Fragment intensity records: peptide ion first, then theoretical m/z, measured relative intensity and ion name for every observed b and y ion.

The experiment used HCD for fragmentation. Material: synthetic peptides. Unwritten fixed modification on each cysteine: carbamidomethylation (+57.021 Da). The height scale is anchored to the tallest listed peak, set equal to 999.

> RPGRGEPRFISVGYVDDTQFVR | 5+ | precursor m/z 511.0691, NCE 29
175.119;190 = y1
211.132;20 = y3 2+
274.187;120 = y2
275.161;20 = y4 2+
325.685;40 = y5 2+
327.178;70 = b6 2+
375.704;40 = b7 2+
383.198;20 = y6 2+
418.567;30 = b11 3+
421.256;470 = y3
451.590;30 = b12 3+
470.597;430 = b13 3+
524.951;999 = b14 3+
549.314;350 = y4
557.974;290 = b15 3+
596.316;390 = b16 3+
627.347;30 = b11 2+
634.659;609 = b17 3+
650.362;110 = y5
653.348;30 = b6
668.341;70 = b18 3+
676.881;10 = b12 2+
705.392;170 = b13 2+
711.027;20 = b19 3+
765.389;70 = y6
786.923;100 = b14 2+
836.458;20 = b15 2+
880.416;100 = y7

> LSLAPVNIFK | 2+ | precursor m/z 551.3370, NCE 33
147.113;30 = y1
201.123;719 = b2
294.181;70 = y2
314.207;360 = b3
359.218;350 = y6 2+
385.245;40 = b4
394.737;20 = y7 2+
407.265;40 = y3
521.308;130 = y4
620.377;60 = y5
717.429;999 = y6
788.466;529 = y7
901.551;480 = y8

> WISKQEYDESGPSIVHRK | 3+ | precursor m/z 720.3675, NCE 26
147.113;50 = y1
300.171;170 = b2
303.214;50 = y2
387.203;40 = b3
418.759;200 = y7 2+
440.273;140 = y3
447.269;160 = y8 2+
490.785;190 = y9 2+
515.298;40 = b4
525.748;20 = b8 2+
539.341;120 = y4
555.307;160 = y10 2+
590.269;30 = b9 2+
612.820;50 = y11 2+
652.425;50 = y5
694.352;70 = y12 2+
739.457;70 = y6
754.339;20 = b13 2+
758.873;100 = y13 2+
822.902;160 = y14 2+
836.510;170 = y7
886.950;110 = y15 2+
893.532;90 = y8
928.944;30 = b16 2+
930.466;999 = y16 2+
980.564;70 = y9
987.008;150 = y17 2+
1050.489;90 = b8
1109.606;30 = y10
1179.532;40 = b9
1266.564;40 = b10
1323.585;50 = b11

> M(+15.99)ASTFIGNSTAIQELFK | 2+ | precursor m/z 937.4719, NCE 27
147.113;50 = y1
219.080;390 = b2
294.181;130 = y2
306.112;90 = b3
407.159;50 = b4
407.265;90 = y3
536.308;100 = y4
554.228;170 = b5
664.366;190 = y5
667.312;120 = b6
724.333;20 = b7
777.451;100 = y6
838.376;20 = b8
848.488;100 = y7
925.408;20 = b9
949.535;110 = y8
1036.567;160 = y9
1097.493;10 = b11
1150.610;160 = y10
1207.632;999 = y11
1210.577;20 = b12
1320.716;350 = y12
1467.784;180 = y13
1568.832;100 = y14
1655.864;60 = y15
1727.831;10 = b16

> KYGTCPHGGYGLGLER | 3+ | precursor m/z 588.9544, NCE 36
175.119;210 = y1
292.166;30 = b2
304.162;20 = y2
417.246;20 = y3
422.692;30 = b7 2+
451.203;20 = b8 2+
474.267;140 = y4
479.714;30 = b9 2+
529.773;440 = y10 2+
578.299;210 = y11 2+
587.351;40 = y5
589.756;20 = b11 2+
610.265;60 = b5
644.373;200 = y6
658.314;80 = y12 2+
707.318;20 = b6
708.838;20 = y13 2+
737.349;230 = y14 2+
807.436;100 = y7
818.880;310 = y15 2+
864.457;280 = y8
921.479;999 = y9
1058.538;210 = y10
1155.591;450 = y11
1315.621;20 = y12

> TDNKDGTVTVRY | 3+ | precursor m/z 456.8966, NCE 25
182.081;20 = y1
217.082;110 = b2
269.653;100 = y4 2+
319.187;50 = y5 2+
331.125;10 = b3
338.182;50 = y2
366.662;40 = b7 2+
416.196;20 = b8 2+
437.251;220 = y3
459.220;10 = b4
466.720;20 = b9 2+
519.783;50 = y9 2+
538.298;999 = y4
574.247;20 = b5
576.804;290 = y10 2+
594.304;20 = b11 2+
631.268;50 = b6
634.318;250 = y11 2+
637.367;200 = y5
732.316;270 = b7
738.414;10 = y6
795.436;30 = y7
831.384;40 = b8
910.463;60 = y8

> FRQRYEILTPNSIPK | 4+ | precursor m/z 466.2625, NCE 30
147.113;150 = y1
244.166;709 = y2
294.672;10 = b4 2+
328.192;370 = y6 2+
357.250;50 = y3
376.204;20 = b5 2+
378.716;10 = y7 2+
403.224;70 = b9 3+
440.725;559 = b6 2+
444.282;150 = y4
497.267;769 = b7 2+
553.809;999 = b8 2+
558.325;160 = y5
572.325;20 = y14 3+
604.333;729 = b9 2+
655.377;280 = y6
709.881;80 = b11 2+
753.397;30 = b12 2+
756.425;20 = y7

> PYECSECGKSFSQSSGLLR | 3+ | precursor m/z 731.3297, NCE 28
175.119;90 = y1
261.123;420 = b2
288.203;40 = y2
390.166;250 = b3
401.287;20 = y3
458.309;80 = y4
541.285;10 = y10 2+
545.341;160 = y5
550.197;110 = b4
599.729;110 = b10 2+
605.333;40 = y11 2+
632.373;350 = y6
633.844;110 = y12 2+
637.229;50 = b5
673.263;50 = b11 2+
713.859;230 = y13 2+
716.779;30 = b12 2+
760.431;190 = y7
766.271;70 = b6
778.380;110 = y14 2+
780.808;20 = b13 2+
821.896;290 = y15 2+
824.324;10 = b14 2+
847.463;410 = y8
901.912;559 = y16 2+
926.302;60 = b7
966.433;999 = y17 2+
983.323;40 = b8
994.532;210 = y9
1009.435;10 = b18 2+
1047.965;639 = y18 2+
1081.564;380 = y10
1111.418;40 = b9
1198.450;10 = b10
1209.659;30 = y11
1266.680;60 = y12
1345.519;20 = b11
1426.711;20 = y13

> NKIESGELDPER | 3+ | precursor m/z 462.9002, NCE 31
175.119;130 = y1
201.111;150 = y3 2+
243.145;30 = b2
258.624;30 = y4 2+
304.162;40 = y2
315.166;10 = y5 2+
379.688;30 = y6 2+
401.214;999 = y3
485.272;20 = b4
516.241;240 = y4
572.304;10 = b5
629.325;150 = y5
758.368;140 = y6
815.389;20 = y7
902.421;50 = y8
1031.464;40 = y9